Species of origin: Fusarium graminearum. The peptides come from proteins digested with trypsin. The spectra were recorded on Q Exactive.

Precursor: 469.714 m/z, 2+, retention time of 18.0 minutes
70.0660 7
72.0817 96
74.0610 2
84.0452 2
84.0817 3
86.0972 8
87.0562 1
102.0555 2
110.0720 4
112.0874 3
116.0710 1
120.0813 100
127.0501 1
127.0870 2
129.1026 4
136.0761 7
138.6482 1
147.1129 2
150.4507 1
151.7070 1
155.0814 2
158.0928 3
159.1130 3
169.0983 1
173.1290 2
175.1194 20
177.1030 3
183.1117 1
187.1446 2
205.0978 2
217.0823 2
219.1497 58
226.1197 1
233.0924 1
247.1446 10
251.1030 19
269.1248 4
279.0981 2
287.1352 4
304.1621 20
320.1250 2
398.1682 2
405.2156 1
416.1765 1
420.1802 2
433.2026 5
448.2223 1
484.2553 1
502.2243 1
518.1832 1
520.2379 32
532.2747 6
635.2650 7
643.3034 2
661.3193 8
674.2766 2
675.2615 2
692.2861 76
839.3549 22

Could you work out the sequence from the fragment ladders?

Converting the precursor at m/z 469.714 (2+) to neutral mass gives 937.413 Da.

Start at 19.018 (water plus a proton) and follow the y series from the C-terminus:
y1 175.1194: +156.1016 = R
y3 433.2026: +258.0832 = possibly E + E
y4 520.2379: +87.0353 = S
y6 692.2861: +172.0482 = possibly D + G
y7 839.3549: +147.0688 = F
From the final y ion to the whole peptide (MH+): 99.07 = V

The b series goes from the N-terminus, and its starting value is a proton (1.007):
b2 247.1446: +246.1373 = possibly F + V
b 635.2650: +388.1204 = a gap (residues unknown)
Interval from the last b ion to the full peptide (MH+ less H2O): 285.15 = possibly E + R, or V + W

The complement of y 433.2026 lies 129.04 from b 635.2650: E
The complement of y 175.1194 lies 129.04 from b 635.2650: E

The steps fix VF{172.0482}SEER, where a mass stands for residues that they leave open.

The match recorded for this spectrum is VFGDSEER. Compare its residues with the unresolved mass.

172.0482 = GD (calculated 172.048)
Total: 937.414 Da calculated, 937.413 Da from the precursor.

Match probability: 0.99
What each peak is: 175.1194 [y1+] | 433.2026 [y3+] | 520.2379 [y4+] | 692.2861 [y6+] | 839.3549 [y7+] | 420.1802 [y7++] | 247.1446 [b2+] | 635.2650 [b6+] | 158.0928 [y1-NH3+] | 287.1352 [y2-NH3+] | 416.1765 [y3-NH3+] | 502.2243 [y4-H2O+] | 674.2766 [y6-H2O+] | 675.2615 [y6-NH3+] | 219.1497 [a2+] | 177.1030 [internal-FG-CO] | 205.0978 [internal-FG] | 217.0823 [internal-SE] | 320.1250 [internal-FGD] | 72.0817 [Imm-V] | 84.0452 [Imm-E-H2O] | 102.0555 [Imm-E] | 112.0874 [Imm-R-NH3] | 120.0813 [Imm-F]